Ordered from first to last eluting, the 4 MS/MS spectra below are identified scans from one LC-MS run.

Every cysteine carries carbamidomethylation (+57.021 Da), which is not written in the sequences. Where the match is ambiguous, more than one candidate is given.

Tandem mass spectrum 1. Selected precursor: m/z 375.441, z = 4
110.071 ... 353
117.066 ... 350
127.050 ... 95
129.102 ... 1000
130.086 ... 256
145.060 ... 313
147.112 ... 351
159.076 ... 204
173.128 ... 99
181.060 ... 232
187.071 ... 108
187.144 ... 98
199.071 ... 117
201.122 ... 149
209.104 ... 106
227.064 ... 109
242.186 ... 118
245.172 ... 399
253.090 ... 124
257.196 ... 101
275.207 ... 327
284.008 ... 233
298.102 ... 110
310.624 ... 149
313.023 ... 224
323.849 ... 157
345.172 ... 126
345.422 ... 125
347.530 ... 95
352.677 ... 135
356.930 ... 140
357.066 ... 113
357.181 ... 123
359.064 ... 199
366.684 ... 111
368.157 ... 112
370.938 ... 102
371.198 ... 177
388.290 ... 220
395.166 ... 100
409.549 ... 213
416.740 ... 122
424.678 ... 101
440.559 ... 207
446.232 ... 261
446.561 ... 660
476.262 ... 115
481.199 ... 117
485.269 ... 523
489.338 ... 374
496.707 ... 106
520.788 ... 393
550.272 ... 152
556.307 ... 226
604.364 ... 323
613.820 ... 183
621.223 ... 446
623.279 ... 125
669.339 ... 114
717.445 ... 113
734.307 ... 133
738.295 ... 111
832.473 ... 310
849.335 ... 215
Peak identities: 147.112 (y1); 275.207 (y2); 388.290 (y3); 489.338 (y4); 245.172 (y4++); 604.364 (y5); 717.445 (y6); 832.473 (y7); 416.740 (y7++); 485.269 (y8++); 323.849 (y8+++); 520.788 (y9++); 347.530 (y9+++); 556.307 (y10++); 613.820 (y11++); 409.549 (y11+++); 145.060 (b2); 129.102 (y1-H2O); 130.086 (y1-NH3); 257.196 (y2-H2O); 476.262 (y8-H2O++); 669.339 (y12-NH3++); 127.050 (b2-H2O); 496.707 (b10-H2O++); 117.066 (a2); 370.938 (prec-H2O++++); 159.076 (int DA-CO); 187.071 (int DA); 209.104 (int AH); 242.186 (int LK); 253.090 (int HD); 395.166 (int DAAH); 481.199 (int HDLD); 110.071 (immonium H)
Candidates:
#1 GSQDAAHDLDTLKK	almost certain, 99%
PTMs: none
Share of listed intensity explained: 61%
Measured neutral mass: 1497.735 Da

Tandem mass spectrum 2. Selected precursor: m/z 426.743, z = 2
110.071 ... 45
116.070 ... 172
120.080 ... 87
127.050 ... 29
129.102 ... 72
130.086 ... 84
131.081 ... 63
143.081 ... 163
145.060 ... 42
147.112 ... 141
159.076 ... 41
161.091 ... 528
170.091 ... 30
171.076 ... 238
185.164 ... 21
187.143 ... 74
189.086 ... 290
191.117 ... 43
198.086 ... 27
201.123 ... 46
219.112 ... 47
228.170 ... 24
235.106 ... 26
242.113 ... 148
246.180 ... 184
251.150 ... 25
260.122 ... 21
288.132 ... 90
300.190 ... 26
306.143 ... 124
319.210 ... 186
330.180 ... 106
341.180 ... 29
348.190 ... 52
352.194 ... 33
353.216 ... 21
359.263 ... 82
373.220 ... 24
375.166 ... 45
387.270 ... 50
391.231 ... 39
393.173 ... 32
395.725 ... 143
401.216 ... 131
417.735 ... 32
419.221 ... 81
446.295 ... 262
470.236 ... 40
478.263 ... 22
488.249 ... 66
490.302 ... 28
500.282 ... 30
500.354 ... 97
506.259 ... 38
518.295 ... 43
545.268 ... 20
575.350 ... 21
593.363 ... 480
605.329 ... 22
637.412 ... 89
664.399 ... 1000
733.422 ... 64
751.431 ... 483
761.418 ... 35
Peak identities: 147.112 (y1); 246.180 (y2); 359.263 (y3); 446.295 (y4); 593.363 (y5); 664.399 (y6); 751.431 (y7); 189.086 (b2); 260.122 (b3); 129.102 (y1-H2O); 130.086 (y1-NH3); 228.170 (y2-H2O); 575.350 (y5-H2O); 733.422 (y7-H2O); 171.076 (b2-H2O); 242.113 (b3-H2O); 161.091 (a2); 417.735 (prec-H2O++); 131.081 (int SA-CO); 159.076 (int SA); 191.117 (int AF-CO); 201.123 (int SL); 219.112 (int AF); 235.106 (int FS); 288.132 (int SAF-H2O); 300.190 (int SLV); 306.143 (int SAF); 330.180 (int FSL-H2O); 348.190 (int FSL); 393.173 (int SAFS); 120.080 (immonium F)
Candidates:
#1 TSAFSLVK	almost certain, 99%
PTMs: none
Share of listed intensity explained: 72%
Measured neutral mass: 851.471 Da

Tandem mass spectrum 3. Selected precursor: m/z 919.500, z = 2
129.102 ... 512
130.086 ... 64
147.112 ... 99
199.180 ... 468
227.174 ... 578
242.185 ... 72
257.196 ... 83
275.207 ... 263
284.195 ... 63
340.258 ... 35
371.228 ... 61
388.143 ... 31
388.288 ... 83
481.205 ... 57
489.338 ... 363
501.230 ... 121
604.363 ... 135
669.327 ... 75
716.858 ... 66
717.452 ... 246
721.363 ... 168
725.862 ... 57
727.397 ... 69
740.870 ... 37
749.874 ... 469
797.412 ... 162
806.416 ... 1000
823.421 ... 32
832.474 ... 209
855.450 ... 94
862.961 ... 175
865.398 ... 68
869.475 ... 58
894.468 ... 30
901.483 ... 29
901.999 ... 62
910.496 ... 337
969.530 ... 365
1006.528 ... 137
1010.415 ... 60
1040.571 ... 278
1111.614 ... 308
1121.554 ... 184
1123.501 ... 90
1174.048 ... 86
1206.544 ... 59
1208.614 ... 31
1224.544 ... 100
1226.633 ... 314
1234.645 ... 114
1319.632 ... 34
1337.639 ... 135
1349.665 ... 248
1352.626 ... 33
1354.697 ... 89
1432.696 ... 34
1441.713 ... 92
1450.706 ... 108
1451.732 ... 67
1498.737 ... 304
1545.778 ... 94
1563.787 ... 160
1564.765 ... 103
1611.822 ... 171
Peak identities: 147.112 (y1); 275.207 (y2); 388.288 (y3); 489.338 (y4); 604.363 (y5); 717.452 (y6); 832.474 (y7); 969.530 (y8); 1040.571 (y9); 1111.614 (y10); 1226.633 (y11); 1354.697 (y12); 1441.713 (y13); 721.363 (y13++); 1498.737 (y14); 749.874 (y14++); 1611.822 (y15); 806.416 (y15++); 862.961 (y16++); 227.174 (b2); 340.258 (b3); 727.397 (b7); 869.475 (b9); 1006.528 (b10); 1121.554 (b11); 1234.645 (b12); 1349.665 (b13); 1450.706 (b14); 725.862 (b14++); 1563.787 (b15); 129.102 (y1-H2O); 130.086 (y1-NH3); 257.196 (y2-H2O); 1208.614 (y11-H2O); 669.327 (y12-NH3++); 740.870 (y14-H2O++); 797.412 (y15-H2O++); 1432.696 (b14-H2O); 716.858 (b14-H2O++); 1545.778 (b15-H2O); 199.180 (a2); 910.496 (prec-H2O++); 242.185 (int LK); 284.195 (int LLG); 371.228 (int LLGS); 388.143 (int GSQD); 481.205 (int HDLD)
Candidates:
#1 LLLGSQDAAHDLDTLKK	almost certain, 99%
PTMs: none
Share of listed intensity explained: 88%
Measured neutral mass: 1836.985 Da

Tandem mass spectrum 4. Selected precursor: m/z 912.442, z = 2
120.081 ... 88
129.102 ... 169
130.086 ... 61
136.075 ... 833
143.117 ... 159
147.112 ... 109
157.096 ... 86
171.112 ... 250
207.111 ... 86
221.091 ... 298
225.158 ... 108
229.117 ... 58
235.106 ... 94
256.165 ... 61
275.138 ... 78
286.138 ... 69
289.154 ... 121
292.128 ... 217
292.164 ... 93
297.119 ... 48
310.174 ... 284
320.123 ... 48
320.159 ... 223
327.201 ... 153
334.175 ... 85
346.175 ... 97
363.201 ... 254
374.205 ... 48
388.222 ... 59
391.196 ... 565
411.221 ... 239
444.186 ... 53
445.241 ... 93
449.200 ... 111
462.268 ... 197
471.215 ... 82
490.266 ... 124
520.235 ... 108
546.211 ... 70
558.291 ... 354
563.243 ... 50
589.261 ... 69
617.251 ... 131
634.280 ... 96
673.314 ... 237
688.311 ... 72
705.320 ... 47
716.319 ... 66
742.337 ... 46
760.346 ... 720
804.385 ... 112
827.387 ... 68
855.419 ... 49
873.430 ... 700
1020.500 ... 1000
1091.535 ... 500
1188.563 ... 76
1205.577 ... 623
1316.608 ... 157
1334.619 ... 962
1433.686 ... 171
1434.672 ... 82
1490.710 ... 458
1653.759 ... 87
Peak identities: 147.112 (y1); 310.174 (y2); 411.221 (y3); 558.291 (y4); 673.314 (y5); 760.346 (y6); 873.430 (y7); 1020.500 (y8); 1091.535 (y9); 1205.577 (y10); 1334.619 (y11); 1433.686 (y12); 1490.710 (y13); 1653.759 (y14); 827.387 (y14++); 171.112 (b2); 334.175 (b3); 391.196 (b4); 490.266 (b5); 804.385 (b8); 129.102 (y1-H2O); 130.086 (y1-NH3); 292.164 (y2-H2O); 742.337 (y6-H2O); 855.419 (y7-H2O); 1316.608 (y11-H2O); 716.319 (b7-NH3); 143.117 (a2); 363.201 (a4); 462.268 (a5); 157.096 (int GV); 207.111 (int AY-CO); 221.091 (int YG); 229.117 (int VE); 235.106 (int AY); 286.138 (int GVE); 292.128 (int AYG); 320.159 (int YGV); 449.200 (int YGVE); 120.081 (immonium F); 136.075 (immonium Y)
Candidates:
#1 VAYGVENAFLSDFTYK	almost certain, 99%
PTMs: none
Share of listed intensity explained: 86%
Measured neutral mass: 1822.869 Da

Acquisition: The sample was prepared from Homo sapiens. The fragments were produced by HCD.